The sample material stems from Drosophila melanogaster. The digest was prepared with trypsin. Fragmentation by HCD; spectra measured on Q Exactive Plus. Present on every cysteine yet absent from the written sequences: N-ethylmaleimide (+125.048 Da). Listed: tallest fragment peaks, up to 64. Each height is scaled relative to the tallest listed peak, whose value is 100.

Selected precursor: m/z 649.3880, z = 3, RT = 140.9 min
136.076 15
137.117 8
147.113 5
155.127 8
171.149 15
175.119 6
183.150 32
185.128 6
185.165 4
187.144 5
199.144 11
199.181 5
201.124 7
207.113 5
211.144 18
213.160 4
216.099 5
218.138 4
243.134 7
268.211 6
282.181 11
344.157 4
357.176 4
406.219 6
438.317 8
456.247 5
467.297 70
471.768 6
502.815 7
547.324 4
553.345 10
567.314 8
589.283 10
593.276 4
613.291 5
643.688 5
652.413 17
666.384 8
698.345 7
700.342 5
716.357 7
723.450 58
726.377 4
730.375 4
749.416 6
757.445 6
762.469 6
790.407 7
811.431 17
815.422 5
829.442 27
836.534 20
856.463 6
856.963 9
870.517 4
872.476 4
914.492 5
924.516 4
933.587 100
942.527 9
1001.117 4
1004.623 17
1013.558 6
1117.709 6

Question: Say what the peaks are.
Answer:
155.127  y1
268.211  y2
438.317  y4
553.345  y5
652.413  y6
723.450  y7
836.534  y8
933.587  y9
467.297  y9^2+
1004.623  y10
502.815  y10^2+
1117.709  y11
199.144  b2
716.357  b7
829.442  b8
942.527  b9
1013.558  b10
137.117  y1-H2O
698.345  b7-H2O
811.431  b8-H2O
924.516  b9-H2O
171.149  a2
183.150  internal-PI-CO
185.128  internal-LA
185.165  internal-VL-CO
201.124  internal-SL
211.144  internal-PI
213.160  internal-VL
216.099  internal-SQ
282.181  internal-LAP
344.157  internal-SQQ
357.176  internal-AVDA
567.314  internal-PIAVDA

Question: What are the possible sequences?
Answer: VVSQQSSLLAPIAVDAVLK[Label:13C(6)15N(2)]
Confidence: confident

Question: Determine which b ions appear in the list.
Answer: b2, b7, b8, b9 and b10.

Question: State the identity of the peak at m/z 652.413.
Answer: The peak at m/z 652.413 is y6: the last 6 residues (VDAVLK), charge 1+.